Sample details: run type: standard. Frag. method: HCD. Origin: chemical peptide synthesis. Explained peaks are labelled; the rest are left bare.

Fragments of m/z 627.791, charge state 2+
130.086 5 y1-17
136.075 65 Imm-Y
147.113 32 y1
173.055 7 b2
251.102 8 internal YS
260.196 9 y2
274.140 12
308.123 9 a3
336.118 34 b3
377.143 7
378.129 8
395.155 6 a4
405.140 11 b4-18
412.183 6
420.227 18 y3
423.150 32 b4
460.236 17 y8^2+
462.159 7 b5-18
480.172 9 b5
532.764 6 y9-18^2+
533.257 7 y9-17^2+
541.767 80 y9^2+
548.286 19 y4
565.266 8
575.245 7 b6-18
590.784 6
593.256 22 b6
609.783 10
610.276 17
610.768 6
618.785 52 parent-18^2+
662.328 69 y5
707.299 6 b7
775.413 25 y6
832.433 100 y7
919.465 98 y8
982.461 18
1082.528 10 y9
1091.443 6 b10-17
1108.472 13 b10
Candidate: GDYSGLNQC(cam)LK
Estimated confidence: very strong, 99%
Modifications: carbamidomethylation on C9; Formula: C52H83N15O19S; Monoisotopic mass: 1253.5710 Da; Share of listed intensity explained: 89%; Backbone bonds with an ion: 9 of 10; Precursor neutral mass: 1253.567 Da